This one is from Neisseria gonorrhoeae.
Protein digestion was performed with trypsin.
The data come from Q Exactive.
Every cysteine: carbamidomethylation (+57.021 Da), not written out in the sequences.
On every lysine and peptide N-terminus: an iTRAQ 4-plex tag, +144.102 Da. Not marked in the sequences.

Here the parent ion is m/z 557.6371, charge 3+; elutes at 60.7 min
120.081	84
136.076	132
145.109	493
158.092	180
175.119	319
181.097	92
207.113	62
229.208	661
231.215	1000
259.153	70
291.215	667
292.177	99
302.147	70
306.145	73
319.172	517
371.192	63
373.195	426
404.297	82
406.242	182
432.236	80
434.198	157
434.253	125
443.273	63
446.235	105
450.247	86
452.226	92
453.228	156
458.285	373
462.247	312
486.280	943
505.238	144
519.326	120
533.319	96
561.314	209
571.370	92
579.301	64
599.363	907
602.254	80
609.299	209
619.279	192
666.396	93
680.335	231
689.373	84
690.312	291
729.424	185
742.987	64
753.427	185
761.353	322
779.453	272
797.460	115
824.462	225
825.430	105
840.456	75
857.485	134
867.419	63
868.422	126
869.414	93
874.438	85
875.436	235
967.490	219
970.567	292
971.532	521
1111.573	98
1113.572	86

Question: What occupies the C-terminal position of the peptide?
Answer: Arginine, i.e. R.

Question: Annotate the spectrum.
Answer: 175.119 y(1); 319.172 y(3); 434.198 y(4); 505.238 y(5); 619.279 y(6); 690.312 y(7); 761.353 y(8); 874.438 y(9); 259.153 b(1); 373.195 b(2); 486.280 b(3); 599.363 b(4); 797.460 b(6); 158.092 y(1)-NH3; 302.147 y(3)-NH3; 602.254 y(6)-NH3; 779.453 b(6)-H2O; 458.285 a(3); 571.370 a(4); 145.109 tag ion

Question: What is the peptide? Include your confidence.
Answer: NNLLPTLAANAN[+0.9840]GSR, probability 0.99

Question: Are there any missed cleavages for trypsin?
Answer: Zero.

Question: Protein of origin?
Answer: Outer membrane efflux protein (mtrE, A0AB74EBB6), residues 96 to 110 (shared; other genes: 1).

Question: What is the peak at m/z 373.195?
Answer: Identity of m/z 373.195: b(2) - the first 2 residues (NN), charge 1+.